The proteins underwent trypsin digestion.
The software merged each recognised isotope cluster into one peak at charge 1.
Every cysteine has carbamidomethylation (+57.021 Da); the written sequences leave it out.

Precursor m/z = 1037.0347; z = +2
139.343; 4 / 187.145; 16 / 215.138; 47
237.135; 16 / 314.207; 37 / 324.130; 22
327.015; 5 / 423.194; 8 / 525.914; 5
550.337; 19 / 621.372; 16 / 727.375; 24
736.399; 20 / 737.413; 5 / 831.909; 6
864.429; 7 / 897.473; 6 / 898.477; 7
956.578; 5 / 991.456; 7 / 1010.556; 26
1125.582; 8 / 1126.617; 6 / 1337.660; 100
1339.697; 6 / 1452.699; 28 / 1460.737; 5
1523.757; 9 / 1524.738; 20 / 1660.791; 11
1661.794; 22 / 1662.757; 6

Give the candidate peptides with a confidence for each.
TLVVHADPDDLGIGGHELSK - very strong, 99%

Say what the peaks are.
187.15 a2, 215.14 b2, 237.14 VH internal, 314.21 b3, 324.13 HAD internal, 550.34 b5, 621.37 b6, 727.38 y7, 736.40 b7, 897.47 y9, 898.48 y9 13C, 1010.56 y10, 1125.58 y11, 1337.66 y13, 1452.70 y14, 1460.74 b15, 1523.76 y15, 1660.79 y16, 1661.79 y16 13C

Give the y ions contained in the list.
y7, y9, y10, y11, y13, y14, y15 and y16.

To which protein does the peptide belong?
Superoxide dismutase [Cu-Zn] (LOC113505811, A0A7E5WV88, Trichoplusia ni), residues 116 to 135.

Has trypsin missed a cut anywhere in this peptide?
There are none.

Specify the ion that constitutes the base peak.
m/z 1337.660 corresponds to y13, i.e. the last 13 residues (PDDLGIGGHELSK), charge 1+.